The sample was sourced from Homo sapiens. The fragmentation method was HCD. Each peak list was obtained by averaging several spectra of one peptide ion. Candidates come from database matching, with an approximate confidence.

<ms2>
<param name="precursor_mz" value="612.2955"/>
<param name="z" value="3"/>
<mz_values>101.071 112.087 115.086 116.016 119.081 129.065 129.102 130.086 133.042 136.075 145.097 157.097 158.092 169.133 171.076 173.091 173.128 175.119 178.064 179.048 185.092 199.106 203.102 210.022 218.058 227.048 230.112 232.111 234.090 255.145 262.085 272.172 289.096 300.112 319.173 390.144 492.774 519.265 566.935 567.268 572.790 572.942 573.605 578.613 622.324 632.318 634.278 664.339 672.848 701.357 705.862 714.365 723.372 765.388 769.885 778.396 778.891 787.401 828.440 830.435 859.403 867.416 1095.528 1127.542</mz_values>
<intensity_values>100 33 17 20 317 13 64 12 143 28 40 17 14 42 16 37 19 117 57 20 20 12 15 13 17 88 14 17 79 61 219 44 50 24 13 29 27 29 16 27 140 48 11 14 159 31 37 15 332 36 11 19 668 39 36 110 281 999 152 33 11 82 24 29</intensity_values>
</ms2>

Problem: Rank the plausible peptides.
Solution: TC(+57.02)QTTVC(+57.02)RPVTC(+57.02)VPR
Estimated confidence: secure

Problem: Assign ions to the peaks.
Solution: 101.071: Q immonium; 112.087: R-NH3 immonium; 133.042: C(cam) immonium; 158.092: y1-NH3; 175.119: y1; 185.092: TT-H2O internal; 203.102: TT internal; 230.112: QT internal; 234.090: a2; 255.145: y2-NH3; 262.085: b2; 272.172: y2; 289.096: C(+57.02)Q internal; 390.144: b3; 492.774: y8++; 572.790: y9++; 578.613: y14+++; 622.324: y10++; 632.318: y5; 664.339: y11-NH3++; 672.848: y11++; 714.365: y6-NH3; 723.372: y12++; 778.396: y13-H2O++; 778.891: y13-NH3++; 787.401: y13++; 828.440: y7; 867.416: y14++; 1127.542: y9-NH3